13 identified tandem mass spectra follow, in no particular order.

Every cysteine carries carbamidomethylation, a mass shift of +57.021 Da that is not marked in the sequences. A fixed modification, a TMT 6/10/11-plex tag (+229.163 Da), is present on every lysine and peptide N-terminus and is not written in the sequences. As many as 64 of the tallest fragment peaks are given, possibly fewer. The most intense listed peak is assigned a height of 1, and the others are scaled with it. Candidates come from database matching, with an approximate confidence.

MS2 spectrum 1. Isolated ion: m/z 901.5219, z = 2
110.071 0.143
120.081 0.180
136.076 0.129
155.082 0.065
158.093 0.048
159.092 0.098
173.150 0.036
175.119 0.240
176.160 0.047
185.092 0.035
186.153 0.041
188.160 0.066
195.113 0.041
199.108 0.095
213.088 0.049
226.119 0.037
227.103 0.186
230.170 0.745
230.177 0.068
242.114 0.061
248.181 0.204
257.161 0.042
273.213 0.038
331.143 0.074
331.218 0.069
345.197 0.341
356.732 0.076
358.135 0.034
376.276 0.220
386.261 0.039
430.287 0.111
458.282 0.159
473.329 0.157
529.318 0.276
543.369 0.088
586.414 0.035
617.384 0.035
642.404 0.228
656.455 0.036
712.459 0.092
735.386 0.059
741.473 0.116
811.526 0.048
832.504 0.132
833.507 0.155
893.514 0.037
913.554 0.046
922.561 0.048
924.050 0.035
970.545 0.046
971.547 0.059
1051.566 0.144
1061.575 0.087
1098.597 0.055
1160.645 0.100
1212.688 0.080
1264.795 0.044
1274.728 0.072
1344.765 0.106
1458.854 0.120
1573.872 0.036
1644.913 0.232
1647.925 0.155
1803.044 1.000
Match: DLALVNDQLLGFVR [99%]
Precursor error: -0.5 ppm
Share of listed intensity explained: 39%
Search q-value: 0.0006
Protein's organism: Homo sapiens
Residues the ladder does not order: N6-D7, L9-V13
Peaks accounted for: 120.081 (imm F), 158.093 (y1-NH3), 175.119 (y1), 230.170 (tag ion), 257.161 (y2-NH3), 345.197 (b1), 358.135 (NDQ internal), 430.287 (a2), 458.282 (b2), 529.318 (b3), 642.404 (b4), 741.473 (b5), 832.504 (y7), 970.545 (b7), 1061.575 (y9), 1098.597 (b8), 1160.645 (y10), 1344.765 (y12)

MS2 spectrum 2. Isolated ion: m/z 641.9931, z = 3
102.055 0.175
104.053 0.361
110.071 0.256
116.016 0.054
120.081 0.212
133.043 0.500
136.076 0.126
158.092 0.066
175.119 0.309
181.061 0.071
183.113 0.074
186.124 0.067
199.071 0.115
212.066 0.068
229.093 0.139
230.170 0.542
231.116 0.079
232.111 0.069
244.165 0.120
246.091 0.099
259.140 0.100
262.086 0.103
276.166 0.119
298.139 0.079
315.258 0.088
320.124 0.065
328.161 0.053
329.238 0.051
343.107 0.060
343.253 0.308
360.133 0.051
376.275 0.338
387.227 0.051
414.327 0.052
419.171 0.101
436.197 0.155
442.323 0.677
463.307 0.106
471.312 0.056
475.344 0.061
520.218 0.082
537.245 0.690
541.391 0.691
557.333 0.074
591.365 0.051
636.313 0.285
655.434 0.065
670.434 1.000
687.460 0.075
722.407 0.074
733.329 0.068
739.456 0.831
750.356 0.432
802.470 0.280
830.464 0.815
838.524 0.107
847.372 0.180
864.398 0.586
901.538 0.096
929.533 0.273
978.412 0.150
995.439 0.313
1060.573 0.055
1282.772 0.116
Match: LVVECVMNNVTCTR [99%]
Precursor error: -0.2 ppm
Share of listed intensity explained: 74%
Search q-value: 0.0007
Protein's organism: Homo sapiens
Residues the ladder does not order: none
Peaks accounted for: 102.055 (imm E), 104.053 (imm M), 133.043 (imm C(cam)), 158.092 (y1-NH3), 175.119 (y1), 229.093 (NN internal), 230.170 (tag ion), 231.116 (VM internal), 246.091 (MN internal), 259.140 (y2-NH3), 262.086 (TC internal), 276.166 (y2), 315.258 (a1), 328.161 (NNV internal), 343.253 (b1), 360.133 (MNN internal), 414.327 (a2), 419.171 (y3-NH3), 436.197 (y3), 442.323 (b2), 520.218 (y4-NH3), 537.245 (y4), 541.391 (b3), 636.313 (y5), 670.434 (b4), 733.329 (y6-NH3), 750.356 (y6), 802.470 (a5), 830.464 (b5), 847.372 (y7-NH3), 864.398 (y7), 901.538 (a6), 929.533 (b6), 978.412 (y8-NH3), 995.439 (y8), 1060.573 (b7)

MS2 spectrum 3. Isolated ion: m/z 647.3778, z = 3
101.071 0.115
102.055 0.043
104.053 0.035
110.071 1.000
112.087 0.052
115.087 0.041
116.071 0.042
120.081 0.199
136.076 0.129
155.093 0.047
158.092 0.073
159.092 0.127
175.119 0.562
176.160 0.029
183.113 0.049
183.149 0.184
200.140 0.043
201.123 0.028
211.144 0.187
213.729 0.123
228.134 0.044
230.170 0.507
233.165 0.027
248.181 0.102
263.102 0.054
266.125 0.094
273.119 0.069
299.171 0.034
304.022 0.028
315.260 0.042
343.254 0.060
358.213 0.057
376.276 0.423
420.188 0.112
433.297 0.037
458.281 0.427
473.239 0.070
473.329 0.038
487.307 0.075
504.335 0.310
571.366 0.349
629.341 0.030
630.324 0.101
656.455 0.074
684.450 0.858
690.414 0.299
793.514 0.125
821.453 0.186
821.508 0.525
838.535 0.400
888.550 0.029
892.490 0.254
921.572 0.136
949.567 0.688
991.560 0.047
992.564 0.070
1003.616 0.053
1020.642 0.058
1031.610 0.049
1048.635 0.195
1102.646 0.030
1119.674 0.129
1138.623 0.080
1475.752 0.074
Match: LDILHQVAMWQK [99%]
Precursor error: -0.2 ppm
Share of listed intensity explained: 70%
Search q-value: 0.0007
Protein's organism: Homo sapiens
Residues the ladder does not order: none
Peaks accounted for: 101.071 (imm Q), 104.053 (imm M), 110.071 (imm H), 159.092 (imm W), 200.140 (QV-CO internal), 228.134 (QV internal), 230.170 (tag ion), 266.125 (HQ internal), 299.171 (QVA internal), 315.260 (a1), 343.254 (b1), 376.276 (y1), 458.281 (b2), 487.307 (y2-NH3), 504.335 (y2), 571.366 (b3), 656.455 (a4), 684.450 (b4), 690.414 (y3), 793.514 (a5), 821.453 (y4), 821.508 (b5), 892.490 (y5), 921.572 (a6), 949.567 (b6), 991.560 (y6), 1020.642 (a7), 1031.610 (b7-NH3), 1048.635 (b7), 1102.646 (b8-NH3), 1119.674 (b8)

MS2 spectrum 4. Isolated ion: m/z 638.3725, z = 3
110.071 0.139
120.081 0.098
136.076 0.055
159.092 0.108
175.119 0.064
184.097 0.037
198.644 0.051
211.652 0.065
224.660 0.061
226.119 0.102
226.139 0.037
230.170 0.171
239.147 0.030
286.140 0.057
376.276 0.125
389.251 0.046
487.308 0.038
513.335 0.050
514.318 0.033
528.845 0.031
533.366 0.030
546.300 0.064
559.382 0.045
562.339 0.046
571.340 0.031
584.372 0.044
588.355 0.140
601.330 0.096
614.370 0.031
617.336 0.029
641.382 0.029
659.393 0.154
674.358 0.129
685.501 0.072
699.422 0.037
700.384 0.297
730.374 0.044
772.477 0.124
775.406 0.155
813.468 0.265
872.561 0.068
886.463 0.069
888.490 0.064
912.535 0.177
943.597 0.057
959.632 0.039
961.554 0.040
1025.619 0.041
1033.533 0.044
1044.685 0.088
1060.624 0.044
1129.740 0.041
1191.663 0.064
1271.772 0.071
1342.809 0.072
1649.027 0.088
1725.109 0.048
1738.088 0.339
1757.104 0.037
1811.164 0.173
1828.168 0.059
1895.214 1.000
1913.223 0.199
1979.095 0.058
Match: NVAGEIVLITGAGSGLGR [99%]
Precursor error: +0.6 ppm
Share of listed intensity explained: 24%
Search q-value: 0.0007
Protein's organism: Homo sapiens
Residues the ladder does not order: N1-A3, G13-G17
Peaks accounted for: 175.119 (y1), 230.170 (tag ion), 514.318 (b3), 546.300 (y6), 571.340 (b4), 617.336 (y7), 674.358 (y8), 700.384 (b5), 775.406 (y9), 813.468 (b6), 888.490 (y10), 912.535 (b7), 1025.619 (b8)

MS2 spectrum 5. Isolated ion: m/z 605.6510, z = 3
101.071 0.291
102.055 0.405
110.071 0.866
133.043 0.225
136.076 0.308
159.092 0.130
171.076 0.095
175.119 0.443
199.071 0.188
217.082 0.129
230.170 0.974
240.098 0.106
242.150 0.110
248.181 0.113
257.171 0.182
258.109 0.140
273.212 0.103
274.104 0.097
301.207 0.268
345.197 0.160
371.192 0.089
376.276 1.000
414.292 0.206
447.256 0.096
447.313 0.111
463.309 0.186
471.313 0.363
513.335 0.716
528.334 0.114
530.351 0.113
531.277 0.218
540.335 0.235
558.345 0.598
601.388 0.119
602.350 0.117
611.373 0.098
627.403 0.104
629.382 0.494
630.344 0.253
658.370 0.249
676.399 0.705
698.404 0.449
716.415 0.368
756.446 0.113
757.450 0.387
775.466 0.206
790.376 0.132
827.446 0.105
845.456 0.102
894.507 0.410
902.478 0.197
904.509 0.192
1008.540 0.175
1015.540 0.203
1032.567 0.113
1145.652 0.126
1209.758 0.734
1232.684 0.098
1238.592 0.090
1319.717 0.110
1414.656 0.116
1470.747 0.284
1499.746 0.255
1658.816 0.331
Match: DWVCPNRPCIIR [90%]
Precursor error: +1.6 ppm
Share of listed intensity explained: 21%
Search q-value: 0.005
Residues the ladder does not order: P5-R7, P8-C9
Peaks accounted for: 133.043 (imm C(cam)), 159.092 (imm W), 175.119 (y1), 230.170 (tag ion), 345.197 (b1), 531.277 (b2), 602.350 (a3), 630.344 (b3), 658.370 (y5), 790.376 (b4), 1008.540 (y8-NH3), 1414.656 (b9), 1470.747 (y11)

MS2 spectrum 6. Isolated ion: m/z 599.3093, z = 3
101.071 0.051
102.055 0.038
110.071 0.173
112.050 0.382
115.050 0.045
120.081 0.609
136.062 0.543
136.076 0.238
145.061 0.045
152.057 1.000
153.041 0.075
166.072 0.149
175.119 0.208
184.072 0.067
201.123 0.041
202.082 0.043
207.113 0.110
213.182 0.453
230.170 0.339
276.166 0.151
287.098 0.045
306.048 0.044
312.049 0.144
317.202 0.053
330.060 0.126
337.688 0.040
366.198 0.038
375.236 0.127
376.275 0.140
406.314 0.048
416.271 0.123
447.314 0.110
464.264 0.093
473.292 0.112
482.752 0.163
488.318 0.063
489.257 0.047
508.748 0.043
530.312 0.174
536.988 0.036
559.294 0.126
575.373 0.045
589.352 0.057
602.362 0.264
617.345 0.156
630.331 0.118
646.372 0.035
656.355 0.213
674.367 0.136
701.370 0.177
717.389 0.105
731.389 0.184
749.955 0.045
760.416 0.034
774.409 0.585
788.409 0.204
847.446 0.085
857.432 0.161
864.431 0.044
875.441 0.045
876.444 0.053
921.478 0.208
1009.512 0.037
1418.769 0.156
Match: SVGGSGGGSFGDNLVTR [99%]
Precursor error: -0.1 ppm
Share of listed intensity explained: 47%
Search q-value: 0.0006
Protein's organism: Homo sapiens
Residues the ladder does not order: none
Peaks accounted for: 120.081 (imm F), 175.119 (y1), 184.072 (GGS-H2O internal), 202.082 (GGS internal), 230.170 (tag ion), 276.166 (y2), 287.098 (GDN internal), 317.202 (b1), 375.236 (y3), 416.271 (b2), 473.292 (b3), 488.318 (y4), 530.312 (b4), 589.352 (a5), 602.362 (y5), 617.345 (b5), 646.372 (a6), 656.355 (b6-H2O), 674.367 (b6), 717.389 (y6), 731.389 (b7), 760.416 (a8), 774.409 (y7), 788.409 (b8), 847.446 (a9), 857.432 (b9-H2O), 875.441 (b9), 921.478 (y8)

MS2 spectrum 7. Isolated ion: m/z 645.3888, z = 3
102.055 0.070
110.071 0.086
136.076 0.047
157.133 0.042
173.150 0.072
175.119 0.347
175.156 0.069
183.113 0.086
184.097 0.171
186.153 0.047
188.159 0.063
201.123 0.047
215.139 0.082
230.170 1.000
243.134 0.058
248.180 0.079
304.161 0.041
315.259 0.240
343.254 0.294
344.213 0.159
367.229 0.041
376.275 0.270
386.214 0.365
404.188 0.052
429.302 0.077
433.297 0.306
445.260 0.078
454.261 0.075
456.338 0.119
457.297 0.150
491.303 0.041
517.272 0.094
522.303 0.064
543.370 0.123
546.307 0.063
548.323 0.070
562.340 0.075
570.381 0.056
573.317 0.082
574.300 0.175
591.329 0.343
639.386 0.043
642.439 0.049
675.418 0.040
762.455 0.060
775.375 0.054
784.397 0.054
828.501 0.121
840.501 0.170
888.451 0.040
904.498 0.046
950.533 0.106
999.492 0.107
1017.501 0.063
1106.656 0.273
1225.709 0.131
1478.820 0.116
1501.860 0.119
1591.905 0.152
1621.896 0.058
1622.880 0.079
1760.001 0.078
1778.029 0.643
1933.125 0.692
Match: ILSVADSNKDGK [99%]
Precursor error: -0.4 ppm
Share of listed intensity explained: 36%
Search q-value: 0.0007
Protein's organism: Homo sapiens
Residues the ladder does not order: A5-D6, S7-K9
Peaks accounted for: 230.170 (tag ion), 315.259 (a1), 343.254 (b1), 376.275 (y1), 433.297 (y2), 456.338 (b2), 543.370 (b3), 548.323 (y3), 639.386 (precursor-H2O^3), 642.439 (b4), 828.501 (b6), 1106.656 (y6), 1478.820 (y10), 1501.860 (b10), 1591.905 (y11)

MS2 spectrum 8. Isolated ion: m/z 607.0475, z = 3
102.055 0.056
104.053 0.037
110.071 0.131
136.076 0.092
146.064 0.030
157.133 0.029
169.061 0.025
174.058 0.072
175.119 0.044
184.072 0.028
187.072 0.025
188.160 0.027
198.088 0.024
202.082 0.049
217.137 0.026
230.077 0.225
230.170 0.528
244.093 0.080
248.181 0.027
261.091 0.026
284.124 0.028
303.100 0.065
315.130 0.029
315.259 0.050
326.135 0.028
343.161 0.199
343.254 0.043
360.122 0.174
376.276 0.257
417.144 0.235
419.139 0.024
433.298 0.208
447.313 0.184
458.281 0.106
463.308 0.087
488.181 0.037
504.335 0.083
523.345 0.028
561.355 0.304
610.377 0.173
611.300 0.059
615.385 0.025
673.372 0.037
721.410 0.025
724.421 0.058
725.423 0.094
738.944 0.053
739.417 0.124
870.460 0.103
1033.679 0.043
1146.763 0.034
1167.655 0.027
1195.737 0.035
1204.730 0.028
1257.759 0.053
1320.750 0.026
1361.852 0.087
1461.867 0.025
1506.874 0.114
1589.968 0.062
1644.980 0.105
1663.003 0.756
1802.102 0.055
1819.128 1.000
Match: IDTNLNKVSK [90%]
Precursor error: +1.3 ppm
Share of listed intensity explained: 34%
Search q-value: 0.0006
Protein's organism: Homo sapiens
Residues the ladder does not order: T3-N4, N6-K7
Peaks accounted for: 230.170 (tag ion), 315.259 (a1), 343.254 (b1), 376.276 (y1), 458.281 (b2), 463.308 (y2), 673.372 (b4), 738.944 (y9^2), 1033.679 (y5), 1146.763 (y6), 1257.759 (b7), 1361.852 (y8), 1819.128 (precursor)

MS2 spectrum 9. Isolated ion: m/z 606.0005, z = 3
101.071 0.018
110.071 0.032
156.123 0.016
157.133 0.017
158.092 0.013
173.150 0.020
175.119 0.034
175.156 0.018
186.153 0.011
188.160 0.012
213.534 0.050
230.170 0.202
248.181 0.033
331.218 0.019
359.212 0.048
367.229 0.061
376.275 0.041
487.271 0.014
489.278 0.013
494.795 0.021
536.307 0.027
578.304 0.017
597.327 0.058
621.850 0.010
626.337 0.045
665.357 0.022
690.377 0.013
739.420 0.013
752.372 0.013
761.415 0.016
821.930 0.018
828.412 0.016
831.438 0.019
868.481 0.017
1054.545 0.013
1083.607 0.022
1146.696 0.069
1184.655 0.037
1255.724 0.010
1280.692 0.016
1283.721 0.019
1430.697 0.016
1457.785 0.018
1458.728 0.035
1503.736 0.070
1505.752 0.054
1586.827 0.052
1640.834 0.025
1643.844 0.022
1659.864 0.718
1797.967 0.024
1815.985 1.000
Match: EQSGKYECK [90%]
Precursor error: -0.5 ppm
Share of listed intensity explained: 45%
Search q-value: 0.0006
Protein's organism: Homo sapiens
Residues the ladder does not order: G4-K5, Y6-E7
Peaks accounted for: 101.071 (imm Q), 230.170 (tag ion), 331.218 (a1), 359.212 (b1), 376.275 (y1), 487.271 (b2), 494.795 (b5^2), 536.307 (y2), 621.850 (y6^2), 828.412 (y4), 1280.692 (b7), 1457.785 (y8), 1815.985 (precursor)

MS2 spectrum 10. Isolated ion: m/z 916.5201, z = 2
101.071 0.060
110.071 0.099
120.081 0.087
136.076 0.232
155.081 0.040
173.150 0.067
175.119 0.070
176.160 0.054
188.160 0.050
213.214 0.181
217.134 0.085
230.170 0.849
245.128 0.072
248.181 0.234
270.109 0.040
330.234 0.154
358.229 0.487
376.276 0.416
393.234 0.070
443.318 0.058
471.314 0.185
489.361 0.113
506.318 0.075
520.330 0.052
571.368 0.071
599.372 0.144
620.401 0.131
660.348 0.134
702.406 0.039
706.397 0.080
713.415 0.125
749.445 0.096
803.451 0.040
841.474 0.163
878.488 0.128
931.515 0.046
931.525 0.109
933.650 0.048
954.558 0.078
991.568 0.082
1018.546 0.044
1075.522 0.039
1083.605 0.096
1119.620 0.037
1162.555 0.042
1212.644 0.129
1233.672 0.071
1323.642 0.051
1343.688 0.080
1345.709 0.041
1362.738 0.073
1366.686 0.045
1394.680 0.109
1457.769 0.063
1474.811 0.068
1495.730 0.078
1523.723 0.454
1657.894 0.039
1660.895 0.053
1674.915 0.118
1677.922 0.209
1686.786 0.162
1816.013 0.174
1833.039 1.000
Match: QIQNQLEEMLK [99%]
Precursor error: -1.2 ppm
Share of listed intensity explained: 44%
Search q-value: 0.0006
Protein's organism: Homo sapiens
Residues the ladder does not order: none
Peaks accounted for: 101.071 (imm Q), 230.170 (tag ion), 330.234 (a1), 358.229 (b1), 376.276 (y1), 443.318 (a2), 471.314 (b2), 489.361 (y2), 599.372 (b3), 620.401 (y3), 713.415 (b4), 749.445 (y4), 841.474 (b5), 878.488 (y5), 954.558 (b6), 991.568 (y6), 1083.605 (b7), 1119.620 (y7), 1212.644 (b8), 1233.672 (y8), 1343.688 (b9), 1474.811 (y10)

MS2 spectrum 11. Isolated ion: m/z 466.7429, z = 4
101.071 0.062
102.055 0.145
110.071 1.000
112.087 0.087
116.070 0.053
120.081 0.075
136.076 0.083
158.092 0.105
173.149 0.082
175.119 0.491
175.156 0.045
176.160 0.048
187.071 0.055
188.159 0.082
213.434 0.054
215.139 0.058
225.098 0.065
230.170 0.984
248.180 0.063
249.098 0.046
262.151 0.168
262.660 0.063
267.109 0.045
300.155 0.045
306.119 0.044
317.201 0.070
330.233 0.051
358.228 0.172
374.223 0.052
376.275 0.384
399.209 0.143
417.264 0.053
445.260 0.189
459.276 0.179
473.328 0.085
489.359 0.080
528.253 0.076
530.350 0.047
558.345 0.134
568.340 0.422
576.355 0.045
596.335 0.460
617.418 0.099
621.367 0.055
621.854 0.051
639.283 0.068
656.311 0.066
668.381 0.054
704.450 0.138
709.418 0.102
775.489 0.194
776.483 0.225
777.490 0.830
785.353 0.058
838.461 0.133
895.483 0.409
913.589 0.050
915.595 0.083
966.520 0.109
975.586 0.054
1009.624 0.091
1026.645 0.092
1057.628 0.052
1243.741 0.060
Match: QTHLEGALEQEHSR [99%]
Precursor error: -0.7 ppm
Share of listed intensity explained: 59%
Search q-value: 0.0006
Protein's organism: Homo sapiens
Residues the ladder does not order: none
Peaks accounted for: 101.071 (imm Q), 102.055 (imm E), 110.071 (imm H), 112.087 (imm R-NH3), 158.092 (y1-NH3), 175.119 (y1), 187.071 (EG internal), 225.098 (HS internal), 230.170 (tag ion), 249.098 (EH-H2O internal), 262.151 (y2), 267.109 (EH internal), 300.155 (LEG internal), 330.233 (a1), 358.228 (b1), 399.209 (y3), 459.276 (b2), 528.253 (y4), 568.340 (a3), 596.335 (b3), 639.283 (y5-NH3), 656.311 (y5), 709.418 (b4), 785.353 (y6), 838.461 (b5), 895.483 (b6), 966.520 (b7)

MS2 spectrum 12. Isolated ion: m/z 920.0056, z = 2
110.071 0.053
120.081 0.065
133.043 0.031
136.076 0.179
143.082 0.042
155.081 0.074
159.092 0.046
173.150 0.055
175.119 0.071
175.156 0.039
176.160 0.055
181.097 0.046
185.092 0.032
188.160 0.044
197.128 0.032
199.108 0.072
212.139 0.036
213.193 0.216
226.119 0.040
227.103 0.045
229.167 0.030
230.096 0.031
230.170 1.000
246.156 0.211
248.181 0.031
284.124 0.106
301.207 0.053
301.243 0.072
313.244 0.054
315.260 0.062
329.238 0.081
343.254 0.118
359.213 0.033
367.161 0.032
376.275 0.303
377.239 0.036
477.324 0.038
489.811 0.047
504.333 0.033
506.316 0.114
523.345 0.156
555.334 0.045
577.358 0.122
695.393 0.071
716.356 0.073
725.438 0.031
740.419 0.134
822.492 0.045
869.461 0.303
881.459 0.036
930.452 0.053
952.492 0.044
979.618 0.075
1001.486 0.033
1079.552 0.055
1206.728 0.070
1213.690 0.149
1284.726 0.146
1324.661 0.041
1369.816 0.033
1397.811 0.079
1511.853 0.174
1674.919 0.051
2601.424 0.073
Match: AWNDVDALFTTK [90%]
Precursor error: -0.7 ppm
Share of listed intensity explained: 29%
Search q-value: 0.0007
Protein's organism: Homo sapiens
Residues the ladder does not order: W2-D4, V5-D6, F9-T10
Peaks accounted for: 120.081 (imm F), 159.092 (imm W), 230.170 (tag ion), 301.207 (b1), 376.275 (y1), 477.324 (y2), 716.356 (b4), 725.438 (y4), 930.452 (b6), 1001.486 (b7)

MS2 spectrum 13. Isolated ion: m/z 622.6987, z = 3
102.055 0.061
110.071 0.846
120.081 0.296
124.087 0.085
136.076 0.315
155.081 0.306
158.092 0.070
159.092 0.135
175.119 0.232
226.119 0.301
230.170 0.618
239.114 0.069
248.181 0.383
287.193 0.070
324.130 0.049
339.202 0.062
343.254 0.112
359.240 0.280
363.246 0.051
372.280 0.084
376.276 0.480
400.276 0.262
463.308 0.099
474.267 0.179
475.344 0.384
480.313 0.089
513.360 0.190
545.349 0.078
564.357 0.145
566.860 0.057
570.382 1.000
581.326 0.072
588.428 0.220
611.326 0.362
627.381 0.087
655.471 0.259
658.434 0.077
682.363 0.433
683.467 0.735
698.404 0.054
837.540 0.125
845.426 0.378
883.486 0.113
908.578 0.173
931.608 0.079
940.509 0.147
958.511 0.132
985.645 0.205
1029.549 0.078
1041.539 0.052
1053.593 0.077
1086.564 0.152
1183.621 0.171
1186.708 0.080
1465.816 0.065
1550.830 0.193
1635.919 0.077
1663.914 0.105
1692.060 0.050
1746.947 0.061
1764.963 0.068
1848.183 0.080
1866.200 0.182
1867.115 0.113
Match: GLLGLPGALYAHDALR [99%]
Precursor error: +0.9 ppm
Share of listed intensity explained: 63%
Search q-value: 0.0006
Protein's organism: Homo sapiens
Residues the ladder does not order: A14-L15
Peaks accounted for: 110.071 (imm H), 136.076 (imm Y), 155.081 (PG internal), 158.092 (y1-NH3), 175.119 (y1), 226.119 (PGA internal), 230.170 (tag ion), 287.193 (b1), 324.130 (AHD internal), 339.202 (LPGA internal), 359.240 (y3), 372.280 (a2), 400.276 (b2), 474.267 (y4), 513.360 (b3), 570.382 (b4), 611.326 (y5), 655.471 (a5), 682.363 (y6), 683.467 (b5), 837.540 (b7), 845.426 (y7), 908.578 (b8), 940.509 (y8-H2O), 958.511 (y8), 1029.549 (y9), 1086.564 (y10), 1183.621 (y11)

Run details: Taxonomy: Homo sapiens. Digestion: trypsin. MS used: Q Exactive HF-X. Fragments with a clear isotope pattern were recalculated as singly charged ions.